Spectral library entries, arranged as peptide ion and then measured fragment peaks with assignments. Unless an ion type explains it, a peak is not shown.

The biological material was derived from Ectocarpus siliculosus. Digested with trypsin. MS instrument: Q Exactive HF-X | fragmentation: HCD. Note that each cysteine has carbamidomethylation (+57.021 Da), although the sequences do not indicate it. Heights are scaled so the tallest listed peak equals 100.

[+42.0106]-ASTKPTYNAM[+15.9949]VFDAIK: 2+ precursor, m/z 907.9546
129.10 100 y1-H2O
130.09 10 y1-NH3
136.08 5 immonium Y
147.11 18 y1
183.08 3 b2-H2O
201.09 6 b2
260.20 7 y2
274.14 3 a3
284.12 36 b3-H2O
299.17 4 int(STK-H2O)
302.14 9 b3
317.18 5 int(STK)
331.23 9 y3
362.17 4 int(PTY)
412.22 5 b4-H2O
430.23 4 b4
446.26 6 y4
488.74 4 b9(2+)
527.28 4 b5
562.26 5 b10(2+)
593.33 6 y5
692.40 4 y6
693.34 4 y12(2+)
725.39 3 y13-CH4SO(2+)
757.39 5 y13(2+)
846.47 3 y8-CH4SO
875.95 17 precursor-CH4SO(2+)
1024.51 4 y9
1187.57 3 y10
1321.68 41 y12-CH4SO
1367.67 3 y12-H2O
1368.65 3 y12-NH3
1385.68 49 y12
Posterior probability: 99%

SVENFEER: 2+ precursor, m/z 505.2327
72.08 10 immonium V
84.05 4 immonium E-H2O
87.06 4 immonium N
102.06 6 immonium E
120.08 11 immonium F
159.11 100 a2
169.10 3 b2-H2O
175.12 15 y1
187.11 26 b2
304.16 11 y2
433.20 7 y3
580.27 7 y4
677.29 3 y5-NH3
694.32 15 y5
805.35 6 y6-H2O
823.36 36 y6
Posterior probability: 99%

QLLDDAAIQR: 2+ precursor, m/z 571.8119
84.04 12 immonium Q-NH3
86.10 100 immonium L/I
101.07 16 a1
175.12 21 y1
214.16 31 a2
224.14 14 b2-H2O
242.15 14 b2
487.30 13 y4
558.34 19 y5
562.81 21 precursor-H2O(2+)
673.36 17 y6
788.39 28 y7
901.47 26 y8
Posterior probability: 99%

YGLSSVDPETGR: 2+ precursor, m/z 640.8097
102.06 6 immonium E
136.08 55 immonium Y
175.12 20 y1
221.09 39 b2
333.19 6 y3
334.18 8 b3
403.20 7 b4-H2O
559.28 100 y5
674.31 24 y6
773.38 15 y7
860.41 27 y8
947.44 46 y9
1117.55 8 y11
Posterior probability: 99%

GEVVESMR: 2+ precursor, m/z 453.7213
72.08 100 immonium V
84.05 8 immonium E-H2O
102.06 18 immonium E
159.08 32 a2
175.12 20 y1
187.07 54 b2
258.15 4 a3
286.14 19 b3
393.19 16 y3
522.23 36 y4
621.30 41 y5
720.37 13 y6
Posterior probability: 99%